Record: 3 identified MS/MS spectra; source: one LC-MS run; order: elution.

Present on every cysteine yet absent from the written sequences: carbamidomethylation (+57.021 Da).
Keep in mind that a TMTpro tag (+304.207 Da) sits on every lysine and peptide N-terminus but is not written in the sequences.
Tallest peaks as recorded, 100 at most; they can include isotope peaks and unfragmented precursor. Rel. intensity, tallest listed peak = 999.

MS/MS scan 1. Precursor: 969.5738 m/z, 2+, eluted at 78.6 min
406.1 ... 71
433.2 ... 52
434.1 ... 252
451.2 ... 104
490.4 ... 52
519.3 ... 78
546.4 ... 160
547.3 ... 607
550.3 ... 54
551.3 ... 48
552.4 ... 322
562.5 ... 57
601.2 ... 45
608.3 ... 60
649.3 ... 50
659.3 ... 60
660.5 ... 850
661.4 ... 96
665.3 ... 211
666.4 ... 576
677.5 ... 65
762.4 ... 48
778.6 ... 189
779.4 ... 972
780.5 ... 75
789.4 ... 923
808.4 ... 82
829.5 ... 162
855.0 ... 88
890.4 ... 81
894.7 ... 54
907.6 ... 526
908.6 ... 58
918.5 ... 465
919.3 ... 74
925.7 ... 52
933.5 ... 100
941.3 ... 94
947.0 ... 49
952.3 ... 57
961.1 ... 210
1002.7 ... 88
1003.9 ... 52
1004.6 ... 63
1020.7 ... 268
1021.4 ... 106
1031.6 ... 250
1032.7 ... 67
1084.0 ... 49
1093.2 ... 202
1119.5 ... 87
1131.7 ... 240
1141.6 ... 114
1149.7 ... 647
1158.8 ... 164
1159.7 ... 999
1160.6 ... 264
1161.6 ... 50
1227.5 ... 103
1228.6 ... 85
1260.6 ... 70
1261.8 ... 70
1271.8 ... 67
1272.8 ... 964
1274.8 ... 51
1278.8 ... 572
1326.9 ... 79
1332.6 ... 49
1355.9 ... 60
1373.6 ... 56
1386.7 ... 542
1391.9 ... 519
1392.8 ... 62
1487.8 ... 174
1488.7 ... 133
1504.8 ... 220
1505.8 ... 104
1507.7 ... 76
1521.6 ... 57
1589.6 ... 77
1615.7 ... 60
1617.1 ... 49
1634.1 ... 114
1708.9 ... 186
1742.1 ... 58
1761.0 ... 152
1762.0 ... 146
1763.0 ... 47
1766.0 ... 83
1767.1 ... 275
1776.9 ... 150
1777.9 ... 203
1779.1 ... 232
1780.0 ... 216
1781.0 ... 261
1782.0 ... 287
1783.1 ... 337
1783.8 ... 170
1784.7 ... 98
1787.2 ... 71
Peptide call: EILEELQLNTK (confident)
Fragment annotation: b_1 (434.1), y_1 (451.2), a_2 (519.3), b_2 (547.3), y_2 (552.4), b_3 (660.5), b_3+i (661.4), y_3 (666.4), y_4-NH3 (762.4), y_4 (779.4), y_4+i (780.5), b_4 (789.4), y_5 (907.6), y_5+i (908.6), b_5 (918.5), y_6-H2O (1002.7), y_6 (1020.7), b_6 (1031.6), b_6+i (1032.7), y_7-H2O or a_7 (1131.7), b_7-H2O (1141.6), y_7 (1149.7), b_7 (1159.7), b_7+i (1160.6), y_8-NH3 (1261.8), b_8 (1272.8), y_8 (1278.8), b_9 (1386.7), y_9 (1391.9), y_9+i (1392.8), b_10 (1487.8), b_10+i (1488.7), y_10 (1504.8), y_10+i (1505.8)

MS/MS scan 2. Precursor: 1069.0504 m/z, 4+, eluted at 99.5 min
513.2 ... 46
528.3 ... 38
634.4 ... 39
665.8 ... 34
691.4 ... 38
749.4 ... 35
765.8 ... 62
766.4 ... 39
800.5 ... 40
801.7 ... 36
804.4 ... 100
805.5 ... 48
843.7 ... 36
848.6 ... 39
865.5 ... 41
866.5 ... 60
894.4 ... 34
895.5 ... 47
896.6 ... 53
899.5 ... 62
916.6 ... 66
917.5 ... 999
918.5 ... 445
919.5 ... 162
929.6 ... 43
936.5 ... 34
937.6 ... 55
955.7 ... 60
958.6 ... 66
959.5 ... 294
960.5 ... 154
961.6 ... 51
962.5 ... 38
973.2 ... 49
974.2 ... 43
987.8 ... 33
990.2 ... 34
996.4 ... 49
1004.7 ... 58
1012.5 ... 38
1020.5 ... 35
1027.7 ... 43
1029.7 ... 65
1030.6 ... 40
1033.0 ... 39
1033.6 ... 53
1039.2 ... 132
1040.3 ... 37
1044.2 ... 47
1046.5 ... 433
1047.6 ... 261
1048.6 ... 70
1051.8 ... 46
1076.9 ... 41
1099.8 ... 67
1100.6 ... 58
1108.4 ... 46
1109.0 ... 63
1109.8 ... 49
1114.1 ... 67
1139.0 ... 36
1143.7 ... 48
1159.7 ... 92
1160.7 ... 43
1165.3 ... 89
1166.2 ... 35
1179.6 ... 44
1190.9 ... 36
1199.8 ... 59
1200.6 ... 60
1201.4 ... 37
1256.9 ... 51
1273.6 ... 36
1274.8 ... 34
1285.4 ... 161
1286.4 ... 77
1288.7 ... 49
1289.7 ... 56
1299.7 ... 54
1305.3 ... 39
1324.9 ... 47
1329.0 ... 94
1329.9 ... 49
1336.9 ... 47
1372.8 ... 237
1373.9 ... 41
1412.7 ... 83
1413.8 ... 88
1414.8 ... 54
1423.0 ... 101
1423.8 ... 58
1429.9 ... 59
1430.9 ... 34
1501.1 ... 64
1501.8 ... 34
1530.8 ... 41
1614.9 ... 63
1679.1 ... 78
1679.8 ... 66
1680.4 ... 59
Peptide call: EEQLIPQMGVTSSGLNQVLSQQANQEISPLDSMIQR (confident)
Fragment annotation: y_5 (634.4), b_3 (691.4), y_6 (749.4), b_4 (804.4), b_4+i (805.5), b_5-H2O (899.5), b_5 (917.5), b_5+i (918.5), y_8 (959.5), y_8+i (960.5), y_9 (1046.5), y_9+i (1047.6), y_10 (1159.7), y_10+i (1160.7), b_19²⁺ (1165.3), b_8 (1273.6), b_8+i (1274.8), y_23²⁺ (1285.4), y_11 (1288.7), y_24²⁺ (1329.0), b_10-NH3 (1412.7), y_26-H2O²⁺ (1413.8), y_26²⁺ (1423.0), b_10 (1429.9), b_10+i (1430.9)

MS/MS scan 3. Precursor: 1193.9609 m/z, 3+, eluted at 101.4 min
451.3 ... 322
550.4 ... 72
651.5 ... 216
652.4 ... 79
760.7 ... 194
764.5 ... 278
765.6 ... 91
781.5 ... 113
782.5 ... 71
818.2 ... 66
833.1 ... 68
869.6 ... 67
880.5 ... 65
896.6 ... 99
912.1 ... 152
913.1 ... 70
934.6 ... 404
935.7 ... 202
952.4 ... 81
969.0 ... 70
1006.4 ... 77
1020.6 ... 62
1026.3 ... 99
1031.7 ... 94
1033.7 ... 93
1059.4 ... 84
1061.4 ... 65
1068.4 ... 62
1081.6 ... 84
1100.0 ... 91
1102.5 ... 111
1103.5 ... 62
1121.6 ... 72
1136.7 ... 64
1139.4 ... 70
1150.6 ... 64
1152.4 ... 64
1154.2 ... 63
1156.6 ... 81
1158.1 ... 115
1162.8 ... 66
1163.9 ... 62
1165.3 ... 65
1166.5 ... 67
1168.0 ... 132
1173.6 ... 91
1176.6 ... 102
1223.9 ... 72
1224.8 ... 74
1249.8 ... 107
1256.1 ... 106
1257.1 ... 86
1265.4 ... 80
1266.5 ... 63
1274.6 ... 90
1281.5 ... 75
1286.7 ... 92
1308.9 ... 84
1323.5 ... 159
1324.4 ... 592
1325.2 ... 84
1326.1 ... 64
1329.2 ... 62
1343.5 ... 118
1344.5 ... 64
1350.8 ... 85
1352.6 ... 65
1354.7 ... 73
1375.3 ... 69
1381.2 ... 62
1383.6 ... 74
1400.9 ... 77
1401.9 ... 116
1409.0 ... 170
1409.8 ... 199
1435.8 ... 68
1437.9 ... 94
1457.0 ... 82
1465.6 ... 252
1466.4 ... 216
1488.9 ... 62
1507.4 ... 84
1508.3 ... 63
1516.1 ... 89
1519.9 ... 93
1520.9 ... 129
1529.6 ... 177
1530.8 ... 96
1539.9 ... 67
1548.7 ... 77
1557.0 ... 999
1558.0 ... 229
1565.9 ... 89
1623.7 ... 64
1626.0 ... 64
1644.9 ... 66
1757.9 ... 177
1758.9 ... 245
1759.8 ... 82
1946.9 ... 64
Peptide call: YTIVDGDGADAFDISTDPNFQVGIITVK (confident)
Fragment annotation: y_1 (451.3), y_2 (550.4), y_3 (651.5), y_3+i (652.4), y_11²⁺ (760.7), y_4 (764.5), y_4+i (765.6), b_4 (781.5), b_4+i (782.5), y_12²⁺ (818.2), b_5 (896.6), y_14²⁺ (912.1), y_6 (934.6), y_6+i (935.7), y_15²⁺ (969.0), y_16²⁺ (1026.3), y_7 (1033.7), b_7 (1068.4), y_17²⁺ (1100.0), b_19²⁺ (1136.7), y_9 (1308.9), b_22²⁺ (1323.5), b_24²⁺ (1409.0), b_25²⁺ (1465.6), b_26²⁺ (1516.1), y_11 (1519.9), y_27²⁺ (1557.0), b_13 (1644.9), b_14 (1757.9)

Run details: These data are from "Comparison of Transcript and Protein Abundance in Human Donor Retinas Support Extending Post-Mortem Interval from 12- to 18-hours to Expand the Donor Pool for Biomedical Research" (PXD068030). The specimen is from Homo sapiens. Sample details: material: retina (macular punch inferior to fovea); mixed in multiplex: post-mortem interval 12 h and 18 h, 7 donors; fraction: high pH fraction 27% acetonitrile. Enzymatic digestion was performed using trypsin. The instrument in this experiment was Orbitrap Eclipse; ions were fragmented by CID. Fragment tolerance: 0.5 m/z.